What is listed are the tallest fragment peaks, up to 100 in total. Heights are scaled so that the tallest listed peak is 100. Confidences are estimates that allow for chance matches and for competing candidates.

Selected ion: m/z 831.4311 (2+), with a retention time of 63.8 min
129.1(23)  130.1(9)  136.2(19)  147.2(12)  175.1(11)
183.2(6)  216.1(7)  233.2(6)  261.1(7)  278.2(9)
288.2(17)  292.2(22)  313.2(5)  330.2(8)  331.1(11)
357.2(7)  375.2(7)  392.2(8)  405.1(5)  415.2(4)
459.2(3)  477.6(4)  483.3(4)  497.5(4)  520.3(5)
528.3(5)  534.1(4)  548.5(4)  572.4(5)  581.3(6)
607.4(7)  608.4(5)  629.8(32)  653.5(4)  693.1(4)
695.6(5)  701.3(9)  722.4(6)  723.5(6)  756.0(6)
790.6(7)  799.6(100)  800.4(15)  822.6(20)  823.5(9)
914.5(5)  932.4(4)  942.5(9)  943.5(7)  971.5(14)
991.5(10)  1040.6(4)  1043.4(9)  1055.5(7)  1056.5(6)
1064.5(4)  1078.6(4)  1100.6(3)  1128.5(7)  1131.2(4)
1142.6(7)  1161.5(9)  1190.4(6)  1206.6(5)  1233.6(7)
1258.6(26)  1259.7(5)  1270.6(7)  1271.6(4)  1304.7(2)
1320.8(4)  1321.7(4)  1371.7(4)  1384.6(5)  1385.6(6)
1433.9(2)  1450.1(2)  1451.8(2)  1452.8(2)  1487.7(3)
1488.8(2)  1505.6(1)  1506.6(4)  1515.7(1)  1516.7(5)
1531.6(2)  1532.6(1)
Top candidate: (ac)-MM(ox)GRPVLVLSQNMK, leaning, 70% or (ac)-M(ox)MGRPVLVLSQNMK, doubtful, 30%
The fragments leave the site open.
Neutral mass: 1660.848 Da
Matched peaks, taking the likeliest candidate: y1-H2O (129.1), p-H2O++ (822.6), y1 (147.2), b8 (942.5), y2 (278.2), y3 (392.2), y2-NH3 (261.1), b9 (1055.5), y10 (1128.5), y5 (607.4), b11 (1270.6), y3-NH3 (375.2), b10 (1142.6), b9 iso1 (1056.5), b12 (1384.6), y4 (520.3), b4 (534.1), y8 (932.4), b11 iso1 (1271.6), b13 (1515.7)

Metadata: Derived from Xenopus laevis. Experimental condition: material: egg extract; extract: biotinylated H3.3 N-terminal tail peptide pull-down, streptavidin beads. The proteins were cleaved with trypsin. Note that the data were acquired on Orbitrap Fusion with HCD fragmentation. Fragment m/z values are accurate only to about 0.5.